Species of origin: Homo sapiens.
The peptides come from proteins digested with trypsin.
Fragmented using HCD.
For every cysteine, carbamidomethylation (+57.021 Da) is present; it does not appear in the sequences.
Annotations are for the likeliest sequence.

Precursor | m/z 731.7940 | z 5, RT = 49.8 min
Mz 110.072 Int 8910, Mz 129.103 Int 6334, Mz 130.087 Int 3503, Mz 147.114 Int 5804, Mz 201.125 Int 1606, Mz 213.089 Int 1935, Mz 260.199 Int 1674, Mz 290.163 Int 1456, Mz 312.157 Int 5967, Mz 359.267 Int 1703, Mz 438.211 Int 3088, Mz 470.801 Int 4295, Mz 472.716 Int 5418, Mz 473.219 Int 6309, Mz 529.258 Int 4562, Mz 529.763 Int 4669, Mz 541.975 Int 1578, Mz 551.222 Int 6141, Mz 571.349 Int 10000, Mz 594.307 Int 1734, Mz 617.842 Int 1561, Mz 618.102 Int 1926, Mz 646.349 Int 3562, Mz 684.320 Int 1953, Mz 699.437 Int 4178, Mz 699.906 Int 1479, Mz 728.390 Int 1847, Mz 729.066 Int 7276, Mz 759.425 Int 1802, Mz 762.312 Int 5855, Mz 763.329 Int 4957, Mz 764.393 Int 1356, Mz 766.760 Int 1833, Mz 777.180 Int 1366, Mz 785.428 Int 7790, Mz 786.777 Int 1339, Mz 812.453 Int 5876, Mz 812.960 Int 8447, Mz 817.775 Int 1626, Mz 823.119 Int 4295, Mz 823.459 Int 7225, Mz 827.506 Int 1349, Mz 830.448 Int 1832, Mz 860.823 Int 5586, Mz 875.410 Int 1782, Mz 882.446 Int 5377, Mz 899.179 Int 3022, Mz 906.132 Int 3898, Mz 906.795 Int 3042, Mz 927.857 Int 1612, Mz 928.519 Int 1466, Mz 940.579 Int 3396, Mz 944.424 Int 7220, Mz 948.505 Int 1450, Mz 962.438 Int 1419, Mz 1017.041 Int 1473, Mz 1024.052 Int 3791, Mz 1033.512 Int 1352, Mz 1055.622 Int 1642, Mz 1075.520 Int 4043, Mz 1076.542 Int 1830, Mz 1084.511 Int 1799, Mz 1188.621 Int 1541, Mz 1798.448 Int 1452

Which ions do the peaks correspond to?
147.114 -> y1 | 260.199 -> y2 | 359.267 -> y3 | 571.349 -> y5 | 699.437 -> y6 | 827.506 -> y7 | 940.579 -> y8 | 470.801 -> y8++ | 1055.622 -> y9 | 812.453 -> y14++ | 541.975 -> y14+++ | 1024.052 -> y18++ | 785.428 -> y21+++ | 823.119 -> y22+++ | 860.823 -> y23+++ | 551.222 -> b5 | 762.312 -> b7 | 875.410 -> b8 | 438.211 -> b8++ | 962.438 -> b9 | 1075.520 -> b10 | 1188.621 -> b11 | 129.103 -> y1-H2O | 130.087 -> y1-NH3 | 944.424 -> b9-H2O | 472.716 -> b9-H2O++ | 473.219 -> b9-NH3++ | 529.258 -> b10-H2O++ | 728.390 -> p-NH3^5 | 201.125 -> internal-LS | 213.089 -> internal-DP | 312.157 -> internal-PDV | 684.320 -> internal-PETQLD | 110.072 -> immonium H | 529.763 -> b10-H2O++ isotope | 812.960 -> y14++ isotope | 823.459 -> y22+++ isotope

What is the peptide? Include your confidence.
{"(+42.01)-AQGHDPNLSLLLGIHSAQHPETQLDLQKPDVIK": "99%"}